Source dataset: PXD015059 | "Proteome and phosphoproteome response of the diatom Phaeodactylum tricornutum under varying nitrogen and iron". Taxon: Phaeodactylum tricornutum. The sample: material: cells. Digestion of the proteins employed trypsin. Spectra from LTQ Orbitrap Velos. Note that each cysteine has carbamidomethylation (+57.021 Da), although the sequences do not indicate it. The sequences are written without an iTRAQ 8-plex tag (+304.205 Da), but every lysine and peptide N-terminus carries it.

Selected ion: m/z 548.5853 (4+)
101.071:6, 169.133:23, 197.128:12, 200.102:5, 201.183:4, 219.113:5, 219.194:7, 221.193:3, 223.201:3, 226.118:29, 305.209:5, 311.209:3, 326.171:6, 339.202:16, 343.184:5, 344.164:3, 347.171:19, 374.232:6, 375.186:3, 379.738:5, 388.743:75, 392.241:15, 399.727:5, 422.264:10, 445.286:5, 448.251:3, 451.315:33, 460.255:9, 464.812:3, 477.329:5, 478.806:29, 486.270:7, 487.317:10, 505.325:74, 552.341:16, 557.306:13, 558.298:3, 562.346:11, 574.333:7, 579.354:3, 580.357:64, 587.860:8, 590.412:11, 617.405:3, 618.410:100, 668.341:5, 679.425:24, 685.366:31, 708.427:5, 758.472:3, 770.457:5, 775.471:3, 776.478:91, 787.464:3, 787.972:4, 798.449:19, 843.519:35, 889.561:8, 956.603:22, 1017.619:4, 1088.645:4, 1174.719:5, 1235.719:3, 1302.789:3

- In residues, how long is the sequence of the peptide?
  Residues: 14.

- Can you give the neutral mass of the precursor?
  The m/z less the proton mass (1.00728), all multiplied by 4, is 2190.312 Da.

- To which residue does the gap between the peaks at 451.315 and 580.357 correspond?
  The spacing of 129.042 matches glutamate (E), whose residue mass is 129.043.

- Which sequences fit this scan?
  SLLPQIFAQLPVEK
ID confidence: firm
Other possibilities: -

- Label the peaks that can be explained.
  [(451.315, "y(1)+"), (580.357, "y(2)+"), (679.425, "y(3)+"), (776.478, "y(4)+"), (388.743, "y(4)++"), (889.561, "y(5)+"), (445.286, "y(5)++"), (1017.619, "y(6)+"), (1088.645, "y(7)+"), (1235.719, "y(8)+"), (787.464, "y(11)++"), (392.241, "b(1)+"), (505.325, "b(2)+"), (618.410, "b(3)+"), (843.519, "b(5)+"), (956.603, "b(6)+"), (562.346, "y(2)-H2O+"), (758.472, "y(4)-H2O+"), (379.738, "y(4)-H2O++"), (487.317, "b(2)-H2O+"), (477.329, "a(2)+"), (590.412, "a(3)+"), (169.133, "int PV-CO"), (197.128, "int PV"), (200.102, "int AQ"), (219.113, "int FA"), (226.118, "int PQ"), (326.171, "int PVE"), (339.202, "int LPQ"), (347.171, "int FAQ"), (460.255, "int QIFA"), (486.270, "int PQIF"), (557.306, "int PQIFA"), (685.366, "int PQIFAQ"), (101.071, "immonium Q"), (305.209, "whole tag"), (787.972, "y(11)++ 13C")]